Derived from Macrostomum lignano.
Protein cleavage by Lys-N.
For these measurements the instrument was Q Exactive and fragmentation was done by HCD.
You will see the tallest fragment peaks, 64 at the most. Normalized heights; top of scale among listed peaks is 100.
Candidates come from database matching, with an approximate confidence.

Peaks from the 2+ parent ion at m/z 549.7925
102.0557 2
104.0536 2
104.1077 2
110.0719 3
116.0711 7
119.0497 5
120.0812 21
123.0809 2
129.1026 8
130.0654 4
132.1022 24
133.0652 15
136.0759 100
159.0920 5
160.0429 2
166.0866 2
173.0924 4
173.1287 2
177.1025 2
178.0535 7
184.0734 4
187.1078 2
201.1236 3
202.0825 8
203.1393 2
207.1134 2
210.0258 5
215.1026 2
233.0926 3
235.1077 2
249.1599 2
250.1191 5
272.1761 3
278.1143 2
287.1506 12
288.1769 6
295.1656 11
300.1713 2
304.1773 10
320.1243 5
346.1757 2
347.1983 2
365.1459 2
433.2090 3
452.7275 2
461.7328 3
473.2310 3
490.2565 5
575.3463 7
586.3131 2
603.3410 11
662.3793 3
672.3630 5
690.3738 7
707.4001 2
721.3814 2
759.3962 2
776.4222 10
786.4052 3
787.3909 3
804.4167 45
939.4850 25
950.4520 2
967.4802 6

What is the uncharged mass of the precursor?
First m/z − 1.00728, then × 2: 1097.570 Da.

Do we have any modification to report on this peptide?
No reportable modification.

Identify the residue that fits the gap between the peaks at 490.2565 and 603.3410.
Spacing 113.0845 -> leucine or isoleucine (L/I), residue mass 113.0841.

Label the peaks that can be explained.
136.0759 = imm(Y); 804.4167 = b(6); 939.4850 = a(7); 132.1022 = y(1); 120.0812 = imm(F); 287.1506 = b(2)-NH3; 295.1656 = y(2); 603.3410 = b(4); 304.1773 = b(2); 776.4222 = a(6); 202.0825 = internal SN; 575.3463 = a(4); 690.3738 = b(5); 967.4802 = b(7); 490.2565 = b(3); 672.3630 = b(5)-H2O; 250.1191 = internal NY-CO; 159.0920 = imm(W); 184.0734 = internal SN-H2O; 787.3909 = b(6)-NH3; 201.1236 = internal LS; 272.1761 = internal WL-CO; 662.3793 = a(5); 786.4052 = b(6)-H2O; 473.2310 = b(3)-NH3; 300.1713 = internal WL; 950.4520 = b(7)-NH3; 278.1143 = internal NY; 173.1287 = internal LS-CO; 365.1459 = internal SNY; 586.3131 = b(4)-NH3

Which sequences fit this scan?
FRWLSNYI - 0.99

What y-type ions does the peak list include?
y1 and y2.

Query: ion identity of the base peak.
That's imm(Y) at m/z 136.0759, in other words the immonium ion of tyrosine.

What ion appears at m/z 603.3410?
That peak, m/z 603.3410, is b(4): the first 4 residues (FRWL), charge 1+.